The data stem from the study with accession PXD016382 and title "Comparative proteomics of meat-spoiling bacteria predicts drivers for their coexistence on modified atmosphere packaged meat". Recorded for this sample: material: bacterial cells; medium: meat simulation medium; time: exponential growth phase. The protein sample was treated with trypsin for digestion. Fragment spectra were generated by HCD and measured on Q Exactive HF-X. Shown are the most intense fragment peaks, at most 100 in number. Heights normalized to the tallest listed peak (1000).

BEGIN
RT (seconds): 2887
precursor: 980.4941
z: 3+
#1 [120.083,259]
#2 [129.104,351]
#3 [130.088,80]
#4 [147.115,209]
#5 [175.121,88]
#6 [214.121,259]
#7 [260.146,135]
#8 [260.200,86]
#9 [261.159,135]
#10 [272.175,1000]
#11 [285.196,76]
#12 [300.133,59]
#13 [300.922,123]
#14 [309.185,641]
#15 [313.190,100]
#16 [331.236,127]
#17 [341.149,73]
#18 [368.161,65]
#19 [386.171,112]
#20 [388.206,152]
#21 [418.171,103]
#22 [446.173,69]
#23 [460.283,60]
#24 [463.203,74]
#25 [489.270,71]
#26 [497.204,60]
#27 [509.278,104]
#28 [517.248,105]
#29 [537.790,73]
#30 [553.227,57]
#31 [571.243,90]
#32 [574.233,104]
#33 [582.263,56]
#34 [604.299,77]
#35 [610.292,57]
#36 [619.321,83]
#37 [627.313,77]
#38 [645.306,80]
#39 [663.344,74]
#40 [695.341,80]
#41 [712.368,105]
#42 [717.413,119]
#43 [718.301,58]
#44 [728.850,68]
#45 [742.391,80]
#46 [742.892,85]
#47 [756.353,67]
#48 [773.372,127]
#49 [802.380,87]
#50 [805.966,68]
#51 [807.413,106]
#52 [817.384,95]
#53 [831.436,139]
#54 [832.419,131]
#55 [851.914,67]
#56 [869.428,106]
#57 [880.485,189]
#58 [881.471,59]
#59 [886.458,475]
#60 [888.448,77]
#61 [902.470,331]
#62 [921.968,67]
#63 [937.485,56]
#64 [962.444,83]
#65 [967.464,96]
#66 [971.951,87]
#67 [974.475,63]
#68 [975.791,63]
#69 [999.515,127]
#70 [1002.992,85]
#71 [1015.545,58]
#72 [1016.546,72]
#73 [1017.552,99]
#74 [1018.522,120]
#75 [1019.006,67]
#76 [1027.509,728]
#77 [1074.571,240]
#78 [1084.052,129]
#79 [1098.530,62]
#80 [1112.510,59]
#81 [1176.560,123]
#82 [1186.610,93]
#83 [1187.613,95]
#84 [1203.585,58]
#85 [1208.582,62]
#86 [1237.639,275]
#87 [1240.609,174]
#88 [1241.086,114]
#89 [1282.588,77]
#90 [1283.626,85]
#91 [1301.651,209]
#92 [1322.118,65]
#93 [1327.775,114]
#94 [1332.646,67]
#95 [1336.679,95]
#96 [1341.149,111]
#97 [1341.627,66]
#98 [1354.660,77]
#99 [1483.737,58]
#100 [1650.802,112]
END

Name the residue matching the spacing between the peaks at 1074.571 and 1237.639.
The gap is 163.068, which matches tyrosine (Y), residue mass 163.063.

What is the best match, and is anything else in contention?
MKQEQQIPDQTEFVYGHYASVEALK (very strong, 99%)

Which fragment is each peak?
120.083 (immonium F), 129.104 (y1-18), 130.088 (y1-17), 147.115 (y1), 260.146 (b2), 260.200 (y2), 331.236 (y3), 341.149 (internal PDQ), 368.161 (internal QEQ-18), 386.171 (internal QEQ), 388.206 (b3), 460.283 (y4), 509.278 (y9^2), 517.248 (b4), 537.790 (y10^2), 571.243 (internal PDQTE), 619.321 (y11^2), 645.306 (b5), 717.413 (y7), 728.850 (b12^2), 742.391 (y13^2), 742.892 (y13^2 iso1), 756.353 (b6-17), 773.372 (b6), 802.380 (b13^2), 851.914 (b14^2), 869.428 (b7-17), 880.485 (y8), 886.458 (b7), 974.475 (p-18^3), 1017.552 (y9), 1019.006 (y18-17^2), 1027.509 (y18^2), 1074.571 (y10), 1084.052 (y19^2), 1098.530 (b9), 1203.585 (y21-17^2), 1208.582 (b10-18), 1237.639 (y11), 1240.609 (b21^2)

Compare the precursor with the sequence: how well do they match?
From the calculated m/z, 980.4796, an error of +14.7 ppm follows.

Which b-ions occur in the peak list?
b2, b3, b4, b5, b6, b7, b9, b12, b13, b14 and b21.

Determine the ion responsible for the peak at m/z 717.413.
Ion: y7. m/z: 717.413. Corresponds to the last 7 residues (ASVEALK), charge 1+.

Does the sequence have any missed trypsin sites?
Missed cleavage count: 1; located after K2.